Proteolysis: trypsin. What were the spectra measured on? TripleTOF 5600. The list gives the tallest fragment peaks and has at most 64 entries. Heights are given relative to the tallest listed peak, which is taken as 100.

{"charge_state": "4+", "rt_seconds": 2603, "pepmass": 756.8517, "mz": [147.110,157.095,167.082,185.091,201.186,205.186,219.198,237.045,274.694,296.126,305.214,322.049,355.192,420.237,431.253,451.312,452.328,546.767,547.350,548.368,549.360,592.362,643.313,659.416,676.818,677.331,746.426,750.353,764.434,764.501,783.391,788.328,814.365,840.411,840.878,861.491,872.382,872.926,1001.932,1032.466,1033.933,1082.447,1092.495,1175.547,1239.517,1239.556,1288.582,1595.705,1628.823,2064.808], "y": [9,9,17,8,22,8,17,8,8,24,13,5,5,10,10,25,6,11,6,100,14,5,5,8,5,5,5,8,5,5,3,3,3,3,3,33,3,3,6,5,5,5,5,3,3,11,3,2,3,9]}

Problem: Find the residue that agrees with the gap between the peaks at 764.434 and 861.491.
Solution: They sit 97.057 apart, and that matches proline (P) (residue mass 97.053).

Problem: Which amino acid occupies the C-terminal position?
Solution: Residue: lysine (K).

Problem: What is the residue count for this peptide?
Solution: It contains 21 residues.

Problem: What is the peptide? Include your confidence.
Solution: (itraq8)-DSAQRDDM(ox)IFEDC(mmts)GDVPSEPK(itraq8)
Match confidence: high

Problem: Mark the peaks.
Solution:
PS-CO internal: 157.10
PS internal: 185.09
y2^2: 274.69
DC(mmts)G internal: 322.05
b1: 420.24
y5^2: 431.25
y1: 451.31
b7^2: 546.77
y2: 548.37
y3-H2O: 659.42
b9^2: 676.82
y4-H2O: 746.43
b10^2: 750.35
y4: 764.43
y5: 861.49
b12^2: 872.38
b16^2: 1082.45
b7: 1092.50
b8-CH4SO: 1175.55
b8: 1239.56
b15: 2064.81

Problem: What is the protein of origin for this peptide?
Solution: Sodium/potassium-transporting ATPase subunit beta-1 (ATP1B1, P05026), residues 114 to 134.